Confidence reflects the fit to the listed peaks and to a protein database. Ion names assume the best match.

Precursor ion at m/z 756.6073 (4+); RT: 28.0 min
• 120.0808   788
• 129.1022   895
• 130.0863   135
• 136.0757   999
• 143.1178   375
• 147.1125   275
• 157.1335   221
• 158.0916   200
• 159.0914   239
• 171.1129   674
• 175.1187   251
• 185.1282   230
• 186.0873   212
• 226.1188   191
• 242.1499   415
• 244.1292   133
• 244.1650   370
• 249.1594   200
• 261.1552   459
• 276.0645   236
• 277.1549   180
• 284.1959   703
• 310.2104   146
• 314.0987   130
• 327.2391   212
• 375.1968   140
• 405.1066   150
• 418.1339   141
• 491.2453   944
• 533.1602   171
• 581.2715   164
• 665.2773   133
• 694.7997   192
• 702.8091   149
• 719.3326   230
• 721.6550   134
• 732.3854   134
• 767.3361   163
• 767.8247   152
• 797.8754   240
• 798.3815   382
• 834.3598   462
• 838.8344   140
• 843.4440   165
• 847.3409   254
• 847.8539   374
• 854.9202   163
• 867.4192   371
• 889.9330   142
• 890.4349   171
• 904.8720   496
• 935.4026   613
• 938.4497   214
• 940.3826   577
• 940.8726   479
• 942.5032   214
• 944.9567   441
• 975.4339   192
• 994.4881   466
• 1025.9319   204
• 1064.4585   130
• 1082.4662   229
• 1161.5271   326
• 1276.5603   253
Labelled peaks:
- y1, 175.1187
- y3, 375.1968
- y6, 719.3326
- y7, 834.3598
- y8, 935.4026
- y9, 1082.4662
- b9, 1064.4585
- b14²⁺, 797.8754
- b16²⁺, 889.9330
- y1-NH3, 158.0916
- imm. F, 120.0808
- imm. Y, 136.0757
- b14²⁺+i, 798.3815
- b16²⁺+i, 890.4349
Likeliest peptide: YKTEAENNNKPSFALAYFTDNTEAER [very likely]
Modified residues: none | Calculated monoisotopic mass: 3022.3945 Da | Explained intensity: 25% | Bonds covered: 9 of 25 | Source protein: Tr-type G domain-containing protein (H312_02492, A0A059EYL3) | Location: 46-71 | Protein's organism: Anncaliia algerae | Measured neutral mass: 3022.400 Da | Order not shown by the fragments: Y1-N9, K10-A14, L15-A16, N21-E23, A24-E25

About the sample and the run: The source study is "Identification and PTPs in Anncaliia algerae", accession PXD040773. In terms of species, the sample is from Anncaliia algerae. Conditions of this sample: material: purified polar tubes from germinated spores; extract: total extract: 2.5% SDS with 100 mM DTT. Peptides were produced with trypsin as the protease. Recorded with HCD fragmentation (instrument: Q Exactive HF).